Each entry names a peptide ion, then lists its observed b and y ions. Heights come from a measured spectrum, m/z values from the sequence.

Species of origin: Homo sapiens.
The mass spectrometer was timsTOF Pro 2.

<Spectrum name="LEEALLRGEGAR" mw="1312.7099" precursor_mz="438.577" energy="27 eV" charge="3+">
<mzs>942.5479 882.5043 871.5108 758.4268 669.3818 645.3427 600.8202 556.2977 536.2989 506.2771 489.2416 471.7776 443.2137 436.2591 432.2201 379.7170 372.1765 303.1775 243.1339</mzs>
<intensities>4 4 3 4 6 5 100 7 67 6 24 22 4 7 6 6 4 12 4</intensities>
<label>"y9" "b8" "y8" "y7" "b6" "y6" "y11 2+" "b5" "y10 2+" "b9 2+" "y5" "y9 2+" "b4" "y8 2+" "y4" "y7 2+" "b3" "y3" "b2"</label>
</Spectrum>

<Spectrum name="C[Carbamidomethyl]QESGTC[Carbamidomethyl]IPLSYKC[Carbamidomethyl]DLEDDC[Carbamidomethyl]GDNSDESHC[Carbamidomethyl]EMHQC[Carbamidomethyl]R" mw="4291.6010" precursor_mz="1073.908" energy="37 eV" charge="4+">
<mzs>1679.1339 1384.9703 1373.5144 1244.4718 1190.8995 1157.4397 1126.3782 1033.4077 1011.3513 936.3550 900.3735 860.3502 845.3118 823.2709 744.7743 687.2608 663.2403 622.7395 600.2671 505.1711 418.1391 289.0965</mzs>
<intensities>47 47 46 94 66 41 25 41 52 63 69 19 74 75 79 71 40 100 57 56 75 70</intensities>
<label>"y27 2+" "y22 2+" "y10" "y9" "y19 2+" "y8" "y18 2+" "b9" "y16 2+" "b8" "b15 2+" "y6" "y13 2+" "b7" "y11 2+" "y10 2+" "b6" "y9 2+" "y4" "b4" "b3" "b2"</label>
</Spectrum>

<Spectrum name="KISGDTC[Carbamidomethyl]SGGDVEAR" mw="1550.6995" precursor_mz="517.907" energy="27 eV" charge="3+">
<mzs>1423.6118 1177.5154 1078.4470 1051.4473 963.4200 950.3996 906.3986 849.3771 790.3690 762.3451 703.3369 689.3012 646.3155 602.3144 589.2940 583.7408 501.2667 475.7035 474.2671 453.7029 395.6881 386.2398 381.6762 375.1987 329.2183 301.6609 246.1561 242.1863</mzs>
<intensities>1 5 9 3 1 6 5 5 79 10 100 5 56 42 28 7 41 7 56 7 11 7 8 34 12 8 17 6</intensities>
<label>"y14" "b12" "b11" "y10" "b10" "y9" "b9" "b8" "y8" "b7" "y7" "b14 2+" "y6" "b6" "y5" "y11 2+" "b5" "y9 2+" "y4" "b9 2+" "y8 2+" "b4" "b7 2+" "y3" "b3" "b6 2+" "y2" "b2"</label>
</Spectrum>

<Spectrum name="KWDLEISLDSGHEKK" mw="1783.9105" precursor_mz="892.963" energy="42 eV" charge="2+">
<mzs>1470.7434 1381.6747 1355.7166 1244.6157 1242.6324 1187.5942 1113.5898 1100.5623 1000.5058 985.5353 913.4738 872.4512 800.3897 785.4192 685.3628 672.3351 598.3307 543.2925 430.2085 315.1815</mzs>
<intensities>46 40 37 68 65 37 43 50 100 29 57 72 8 46 83 93 76 32 41 64</intensities>
<label>"y13" "b12" "y12" "b11" "y11" "b10" "y10" "b9" "y9" "b8" "y8" "b7" "y7" "b6" "y6" "b5" "y5" "b4" "b3" "b2"</label>
</Spectrum>